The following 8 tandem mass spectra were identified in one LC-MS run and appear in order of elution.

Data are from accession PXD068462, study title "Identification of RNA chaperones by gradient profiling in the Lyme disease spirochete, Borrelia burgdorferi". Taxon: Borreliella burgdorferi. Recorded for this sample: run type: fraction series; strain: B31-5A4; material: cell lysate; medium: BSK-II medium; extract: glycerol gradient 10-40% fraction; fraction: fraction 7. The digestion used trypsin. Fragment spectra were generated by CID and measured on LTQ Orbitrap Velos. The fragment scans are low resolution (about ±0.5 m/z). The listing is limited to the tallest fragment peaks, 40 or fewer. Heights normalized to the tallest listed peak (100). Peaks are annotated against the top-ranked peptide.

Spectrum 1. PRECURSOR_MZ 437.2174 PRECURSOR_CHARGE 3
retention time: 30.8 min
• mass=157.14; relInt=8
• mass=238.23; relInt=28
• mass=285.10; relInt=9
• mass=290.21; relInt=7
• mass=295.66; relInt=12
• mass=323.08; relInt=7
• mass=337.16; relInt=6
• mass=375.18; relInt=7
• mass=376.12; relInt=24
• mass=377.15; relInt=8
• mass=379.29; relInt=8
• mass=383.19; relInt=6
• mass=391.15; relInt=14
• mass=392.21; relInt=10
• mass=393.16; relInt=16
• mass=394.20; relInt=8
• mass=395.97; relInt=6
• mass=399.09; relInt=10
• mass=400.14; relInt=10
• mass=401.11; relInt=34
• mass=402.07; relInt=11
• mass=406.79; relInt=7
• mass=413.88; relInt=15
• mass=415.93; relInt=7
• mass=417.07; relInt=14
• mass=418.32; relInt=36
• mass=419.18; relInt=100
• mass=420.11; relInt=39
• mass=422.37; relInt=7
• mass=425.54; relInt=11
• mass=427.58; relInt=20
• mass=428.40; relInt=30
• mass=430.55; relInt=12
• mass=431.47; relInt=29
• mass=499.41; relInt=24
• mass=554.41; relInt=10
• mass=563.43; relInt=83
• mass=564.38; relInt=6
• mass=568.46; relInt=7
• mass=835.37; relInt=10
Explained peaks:
mz,ion
238.23,y4^2
290.21,y2
295.66,y5^2
376.12,y9^3
379.29,b10^3
413.88,y10^3
418.32,y3
428.40,b4
431.47,precursor-18^3
499.41,y8^2
554.41,y9-18^2
563.43,y9^2
568.46,b10^2
835.37,b7
Top hit: AIKDYEDGKDR
P(correct): 0.99
Alternatives: none found
Modified residues: none; Explained intensity: 45%; Organism: Borreliella burgdorferi; Residues whose order the peaks leave open: Y5-E6

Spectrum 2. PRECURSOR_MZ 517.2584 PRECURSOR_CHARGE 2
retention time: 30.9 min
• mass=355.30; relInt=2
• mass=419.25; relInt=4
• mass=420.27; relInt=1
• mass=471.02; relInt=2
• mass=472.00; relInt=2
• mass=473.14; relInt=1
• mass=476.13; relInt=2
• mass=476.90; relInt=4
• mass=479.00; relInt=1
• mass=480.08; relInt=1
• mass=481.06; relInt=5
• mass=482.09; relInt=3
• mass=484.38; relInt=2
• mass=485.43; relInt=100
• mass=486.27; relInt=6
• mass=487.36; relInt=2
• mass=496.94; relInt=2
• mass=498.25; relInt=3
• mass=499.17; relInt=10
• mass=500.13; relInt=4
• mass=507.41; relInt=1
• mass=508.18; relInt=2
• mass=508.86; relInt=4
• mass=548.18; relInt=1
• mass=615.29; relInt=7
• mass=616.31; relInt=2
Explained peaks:
mz,ion
419.25,y3
420.27,y3 isotope
615.29,b5
616.31,b5 isotope
Top hit: RSLEEPM(ox)R
P(correct): 0.90
Alternatives: none found
Modified residues: oxidation on M7; Explained intensity: 8%; Organism: Borreliella burgdorferi; Residues whose order the peaks leave open: R1-E5, P6-R8

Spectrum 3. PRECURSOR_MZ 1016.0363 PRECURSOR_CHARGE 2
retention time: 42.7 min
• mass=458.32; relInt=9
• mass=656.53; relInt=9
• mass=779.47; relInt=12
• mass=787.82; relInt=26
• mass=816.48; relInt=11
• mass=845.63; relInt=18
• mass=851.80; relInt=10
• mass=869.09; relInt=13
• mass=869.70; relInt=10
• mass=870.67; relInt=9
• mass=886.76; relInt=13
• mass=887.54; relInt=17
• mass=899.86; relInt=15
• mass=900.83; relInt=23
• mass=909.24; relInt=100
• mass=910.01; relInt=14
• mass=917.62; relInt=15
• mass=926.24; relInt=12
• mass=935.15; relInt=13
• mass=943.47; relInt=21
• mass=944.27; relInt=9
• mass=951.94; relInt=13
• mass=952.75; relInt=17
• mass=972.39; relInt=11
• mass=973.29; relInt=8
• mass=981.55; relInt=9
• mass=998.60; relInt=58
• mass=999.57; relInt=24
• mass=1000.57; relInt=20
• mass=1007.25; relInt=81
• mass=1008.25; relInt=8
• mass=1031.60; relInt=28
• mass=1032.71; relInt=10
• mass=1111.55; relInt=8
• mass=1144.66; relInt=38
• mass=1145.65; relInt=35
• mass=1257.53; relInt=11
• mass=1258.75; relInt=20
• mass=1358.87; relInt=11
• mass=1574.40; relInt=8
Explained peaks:
mz,ion
458.32,b4
787.82,y14^2
816.48,y7
887.54,b8
909.24,y16^2
917.62,y8
1007.25,precursor-18^2
1031.60,y9
1032.71,y9 isotope
1144.66,y10
1358.87,y12
Top hit: VDKDNTTIINTGNKEQIK
P(correct): 0.99
Alternatives: none found
Modified residues: none; Explained intensity: 43%; Organism: Borreliella burgdorferi; Residues whose order the peaks leave open: V1-D2, K3-D4, N5-T6, T7-I8, G12-K18

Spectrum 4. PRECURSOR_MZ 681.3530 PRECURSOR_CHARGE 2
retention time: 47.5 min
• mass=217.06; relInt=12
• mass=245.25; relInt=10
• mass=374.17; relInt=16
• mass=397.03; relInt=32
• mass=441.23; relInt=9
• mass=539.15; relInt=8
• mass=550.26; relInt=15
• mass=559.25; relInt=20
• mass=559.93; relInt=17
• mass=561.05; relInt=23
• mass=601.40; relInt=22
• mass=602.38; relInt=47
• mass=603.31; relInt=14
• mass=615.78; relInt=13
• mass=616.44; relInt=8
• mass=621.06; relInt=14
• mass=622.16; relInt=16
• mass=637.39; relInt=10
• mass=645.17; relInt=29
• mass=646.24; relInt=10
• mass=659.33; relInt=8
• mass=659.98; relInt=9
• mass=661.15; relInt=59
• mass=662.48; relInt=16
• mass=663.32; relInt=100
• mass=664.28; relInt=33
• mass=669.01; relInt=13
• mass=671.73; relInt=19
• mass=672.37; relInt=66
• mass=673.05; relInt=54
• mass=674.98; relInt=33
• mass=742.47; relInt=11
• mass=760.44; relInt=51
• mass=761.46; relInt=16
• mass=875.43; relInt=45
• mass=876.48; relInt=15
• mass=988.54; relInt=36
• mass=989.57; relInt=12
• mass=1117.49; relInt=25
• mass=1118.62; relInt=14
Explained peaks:
mz,ion
217.06,a2
245.25,b2
374.17,b3
550.26,y10-18^2
559.25,y10^2
602.38,y5
603.31,y5 isotope
615.78,y11^2
659.33,b6
672.37,precursor-18^2
742.47,y7-18
760.44,y7
761.46,y7 isotope
875.43,y8
876.48,y8 isotope
988.54,y9
989.57,y9 isotope
1117.49,y10
1118.62,y10 isotope
Top hit: MLELDGTPTKEK
P(correct): 0.99
Alternatives: none found
Modified residues: none; Explained intensity: 46%; Organism: Borreliella burgdorferi; Residues whose order the peaks leave open: P8-K12

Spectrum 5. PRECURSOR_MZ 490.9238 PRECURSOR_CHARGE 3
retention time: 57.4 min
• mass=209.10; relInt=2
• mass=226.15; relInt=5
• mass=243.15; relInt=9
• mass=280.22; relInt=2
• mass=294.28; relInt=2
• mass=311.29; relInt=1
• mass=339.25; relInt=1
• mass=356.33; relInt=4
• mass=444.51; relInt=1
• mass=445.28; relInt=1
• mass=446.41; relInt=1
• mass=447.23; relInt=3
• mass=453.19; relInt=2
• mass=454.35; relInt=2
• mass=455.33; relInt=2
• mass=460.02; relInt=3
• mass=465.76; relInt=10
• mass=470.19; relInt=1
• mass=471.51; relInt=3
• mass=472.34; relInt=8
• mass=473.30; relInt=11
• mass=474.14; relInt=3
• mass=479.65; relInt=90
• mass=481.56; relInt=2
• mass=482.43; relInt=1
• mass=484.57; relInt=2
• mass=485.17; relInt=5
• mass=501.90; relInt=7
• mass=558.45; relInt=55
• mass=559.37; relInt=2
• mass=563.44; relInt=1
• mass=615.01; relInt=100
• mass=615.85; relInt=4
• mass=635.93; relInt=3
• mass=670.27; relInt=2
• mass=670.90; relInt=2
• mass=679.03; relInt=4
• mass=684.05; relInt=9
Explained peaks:
mz,ion
226.15,b2-17
243.15,b2
356.33,b3
485.17,precursor-18^3
501.90,y8^2
558.45,y9^2
615.01,y10^2
679.03,y11^2
Top hit: NQILNFSESYKK
P(correct): 0.90
Alternatives: none found
Modified residues: none; Explained intensity: 51%; Organism: Borreliella burgdorferi; Residues whose order the peaks leave open: N5-K12

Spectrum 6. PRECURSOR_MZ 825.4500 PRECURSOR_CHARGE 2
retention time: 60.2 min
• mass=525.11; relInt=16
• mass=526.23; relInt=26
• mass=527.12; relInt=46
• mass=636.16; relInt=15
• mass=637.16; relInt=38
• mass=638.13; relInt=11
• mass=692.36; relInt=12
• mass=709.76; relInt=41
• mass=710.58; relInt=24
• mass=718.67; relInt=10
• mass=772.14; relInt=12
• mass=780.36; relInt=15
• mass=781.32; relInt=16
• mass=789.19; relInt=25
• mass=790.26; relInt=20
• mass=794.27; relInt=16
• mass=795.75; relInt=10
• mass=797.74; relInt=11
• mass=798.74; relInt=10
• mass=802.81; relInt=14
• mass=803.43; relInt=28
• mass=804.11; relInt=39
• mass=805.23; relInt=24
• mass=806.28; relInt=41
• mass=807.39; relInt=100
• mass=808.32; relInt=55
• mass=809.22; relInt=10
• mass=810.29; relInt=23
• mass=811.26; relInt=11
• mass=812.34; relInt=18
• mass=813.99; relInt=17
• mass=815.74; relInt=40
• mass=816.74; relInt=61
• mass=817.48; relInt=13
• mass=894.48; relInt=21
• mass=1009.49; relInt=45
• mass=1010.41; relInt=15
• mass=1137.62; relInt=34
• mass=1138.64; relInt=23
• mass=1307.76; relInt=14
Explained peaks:
mz,ion
718.67,y12^2
807.39,y6
808.32,y6 isotope
816.74,precursor-18^2
894.48,y7
1009.49,y8
1010.41,y8 isotope
1137.62,y9
1138.64,y9 isotope
1307.76,y11
Top hit: TLQGIKDSYELVQR
P(correct): 0.90
Alternatives: none found
Modified residues: none; Explained intensity: 37%; Organism: Borreliella burgdorferi; Residues whose order the peaks leave open: T1-L2, G4-I5, Y9-R14

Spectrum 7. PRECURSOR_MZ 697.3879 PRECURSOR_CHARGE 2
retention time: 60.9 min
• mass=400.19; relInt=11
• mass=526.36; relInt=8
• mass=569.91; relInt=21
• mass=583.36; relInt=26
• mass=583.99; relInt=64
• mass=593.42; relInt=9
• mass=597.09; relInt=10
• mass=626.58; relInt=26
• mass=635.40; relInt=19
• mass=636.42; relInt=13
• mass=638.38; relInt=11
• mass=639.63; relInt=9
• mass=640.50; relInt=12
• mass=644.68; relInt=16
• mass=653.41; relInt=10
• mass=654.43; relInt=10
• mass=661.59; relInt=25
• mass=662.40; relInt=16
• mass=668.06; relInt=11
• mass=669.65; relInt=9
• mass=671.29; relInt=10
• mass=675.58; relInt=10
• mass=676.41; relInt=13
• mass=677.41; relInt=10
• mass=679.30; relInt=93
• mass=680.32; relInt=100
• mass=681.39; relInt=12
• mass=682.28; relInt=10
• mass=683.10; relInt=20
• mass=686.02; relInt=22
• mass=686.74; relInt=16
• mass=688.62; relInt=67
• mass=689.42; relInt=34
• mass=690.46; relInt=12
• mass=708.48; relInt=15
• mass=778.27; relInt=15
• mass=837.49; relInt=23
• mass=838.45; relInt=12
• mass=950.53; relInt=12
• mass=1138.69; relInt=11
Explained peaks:
mz,ion
526.36,y8^2
569.91,y9^2
626.58,y10^2
688.62,precursor-18^2
708.48,y5
837.49,y6
838.45,y6 isotope
950.53,y7
1138.69,y9
Top hit: AALSTIEYLKER
P(correct): 0.99
Alternatives: none found
Modified residues: none; Explained intensity: 23%; Organism: Borreliella burgdorferi; Residues whose order the peaks leave open: Y8-R12

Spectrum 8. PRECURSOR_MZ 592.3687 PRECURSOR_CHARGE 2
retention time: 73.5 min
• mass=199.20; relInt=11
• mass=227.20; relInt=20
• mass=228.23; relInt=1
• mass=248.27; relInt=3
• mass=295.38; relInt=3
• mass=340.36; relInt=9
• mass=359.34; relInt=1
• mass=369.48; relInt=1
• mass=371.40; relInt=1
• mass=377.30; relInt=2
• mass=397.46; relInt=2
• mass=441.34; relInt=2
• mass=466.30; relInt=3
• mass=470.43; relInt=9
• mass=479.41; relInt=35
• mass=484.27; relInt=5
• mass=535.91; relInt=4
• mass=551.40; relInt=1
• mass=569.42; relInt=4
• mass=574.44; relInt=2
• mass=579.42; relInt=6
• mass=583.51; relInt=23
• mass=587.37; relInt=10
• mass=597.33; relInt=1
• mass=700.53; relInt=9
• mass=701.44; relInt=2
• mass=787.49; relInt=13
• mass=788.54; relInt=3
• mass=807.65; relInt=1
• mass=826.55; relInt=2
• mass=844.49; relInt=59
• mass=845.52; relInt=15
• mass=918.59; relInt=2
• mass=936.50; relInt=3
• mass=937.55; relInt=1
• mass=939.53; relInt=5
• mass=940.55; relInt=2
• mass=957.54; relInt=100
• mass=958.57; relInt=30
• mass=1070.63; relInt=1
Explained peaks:
mz,ion
199.20,a2
227.20,b2
248.27,y2
340.36,b3
377.30,y3
397.46,b4
466.30,b5-18
470.43,y9-18^2
479.41,y9^2
484.27,b5
535.91,y10^2
579.42,b6-18
583.51,precursor-18^2
587.37,y5
700.53,y6
701.44,y6 isotope
787.49,y7
788.54,y7 isotope
807.65,b8
844.49,y8
845.52,y8 isotope
936.50,b9
937.55,b9 isotope
939.53,y9-18
957.54,y9
958.57,y9 isotope
Top hit: ILIGSLPIETK
P(correct): 0.99
Alternatives: none found
Modified residues: none; Explained intensity: 94%; Organism: Borreliella burgdorferi; Residues whose order the peaks leave open: P7-I8, T10-K11